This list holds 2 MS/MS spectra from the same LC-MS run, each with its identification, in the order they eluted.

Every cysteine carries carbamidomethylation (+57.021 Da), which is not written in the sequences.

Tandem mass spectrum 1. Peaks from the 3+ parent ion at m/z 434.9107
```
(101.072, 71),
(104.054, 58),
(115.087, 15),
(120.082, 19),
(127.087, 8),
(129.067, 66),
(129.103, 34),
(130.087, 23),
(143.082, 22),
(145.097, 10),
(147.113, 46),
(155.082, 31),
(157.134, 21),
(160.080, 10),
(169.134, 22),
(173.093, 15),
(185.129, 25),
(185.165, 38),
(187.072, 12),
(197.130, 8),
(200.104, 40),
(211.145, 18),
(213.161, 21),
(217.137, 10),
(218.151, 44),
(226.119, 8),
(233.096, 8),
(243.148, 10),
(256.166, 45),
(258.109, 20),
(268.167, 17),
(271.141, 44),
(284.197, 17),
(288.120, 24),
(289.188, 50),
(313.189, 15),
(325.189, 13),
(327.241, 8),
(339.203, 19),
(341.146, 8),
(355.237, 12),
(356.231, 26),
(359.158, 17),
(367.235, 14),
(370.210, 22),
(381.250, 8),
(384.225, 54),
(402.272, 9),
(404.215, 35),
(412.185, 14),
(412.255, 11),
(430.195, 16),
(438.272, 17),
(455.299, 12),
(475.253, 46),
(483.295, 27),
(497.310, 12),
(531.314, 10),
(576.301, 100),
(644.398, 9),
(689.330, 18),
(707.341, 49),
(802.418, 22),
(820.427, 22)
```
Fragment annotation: 147.11 (y(1)), 218.15 (y(2)), 289.19 (y(3)), 145.10 (y(3)²⁺), 404.22 (y(4)), 475.25 (y(5)), 576.30 (y(6)), 707.34 (y(7)), 820.43 (y(8)), 129.07 (b(2)), 200.10 (b(3)), 271.14 (b(4)), 384.23 (b(5)), 483.30 (b(6)), 129.10 (y(1)-H2O), 130.09 (y(1)-NH3), 689.33 (y(7)-H2O), 802.42 (y(8)-H2O), 101.07 (a(2)), 243.15 (a(4)), 356.23 (a(5)), 455.30 (a(6)), 115.09 (AA-CO internal), 143.08 (AA internal), 155.08 (TA-H2O internal), 157.13 (AL-CO internal), 173.09 (TA internal), 185.13 (AL internal), 185.17 (LV-CO internal), 187.07 (AD internal), 213.16 (LV internal), 233.10 (MT internal), 256.17 (AAL internal), 258.11 (ADA internal), 284.20 (ALV internal), 288.12 (TAD internal), 355.24 (AALV internal), 359.16 (TADA internal), 104.05 (immonium M)
Hits:
1. GAAALVLMTADAAK (0.99)

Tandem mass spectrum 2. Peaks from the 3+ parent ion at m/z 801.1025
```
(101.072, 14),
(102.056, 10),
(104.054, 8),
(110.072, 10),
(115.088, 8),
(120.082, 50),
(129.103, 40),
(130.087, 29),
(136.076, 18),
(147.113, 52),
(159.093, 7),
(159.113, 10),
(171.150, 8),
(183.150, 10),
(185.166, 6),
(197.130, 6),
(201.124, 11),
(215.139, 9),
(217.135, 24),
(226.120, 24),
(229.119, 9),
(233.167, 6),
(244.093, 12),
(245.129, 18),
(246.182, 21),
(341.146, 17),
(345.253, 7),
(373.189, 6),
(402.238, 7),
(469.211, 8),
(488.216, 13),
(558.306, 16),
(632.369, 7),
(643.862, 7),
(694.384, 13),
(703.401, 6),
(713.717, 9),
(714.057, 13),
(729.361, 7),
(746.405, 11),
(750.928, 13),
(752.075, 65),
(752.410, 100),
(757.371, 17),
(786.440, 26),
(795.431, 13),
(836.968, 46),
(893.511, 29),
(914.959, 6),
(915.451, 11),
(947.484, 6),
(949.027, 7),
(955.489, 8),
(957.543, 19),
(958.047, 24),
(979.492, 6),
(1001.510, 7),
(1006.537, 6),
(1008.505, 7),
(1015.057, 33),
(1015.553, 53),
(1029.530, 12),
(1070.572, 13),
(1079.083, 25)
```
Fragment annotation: 147.11 (y(1)), 246.18 (y(2)), 345.25 (y(3)), 632.37 (y(6)), 703.40 (y(7)), 643.86 (y(12)²⁺), 694.38 (y(13)²⁺), 750.93 (y(14)²⁺), 786.44 (y(15)²⁺), 836.97 (y(16)²⁺), 893.51 (y(17)²⁺), 957.54 (y(18)²⁺), 1015.06 (y(19)²⁺), 1079.08 (y(20)²⁺), 752.08 (y(21)³⁺), 245.13 (b(2)), 373.19 (b(3)), 488.22 (b(4)), 729.36 (b(6)), 129.10 (y(1)-H2O), 130.09 (y(1)-NH3), 949.03 (y(18)-NH3²⁺), 1006.54 (y(19)-NH3²⁺), 1070.57 (y(20)-NH3²⁺), 955.49 (b(18)-H2O²⁺), 217.14 (a(2)), 795.43 (prec-NH3³⁺), 197.13 (LT-H2O internal), 201.12 (EV-CO internal), 215.14 (LT internal), 226.12 (PQ internal), 229.12 (EV internal), 244.09 (QD internal), 341.15 (PQD internal), 101.07 (immonium Q), 102.06 (immonium E), 120.08 (immonium F), 752.41 (y(21)³⁺ iso1), 958.05 (y(18)²⁺ iso1), 1015.55 (y(19)²⁺ iso1)
Hits:
1. FPQDQLTALTGRIQEAGTEVVK (0.99)

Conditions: The sample was taken from Homo sapiens. Sample details: method: Q Exactive, LC-MS/MS. Precursors were fragmented using HCD.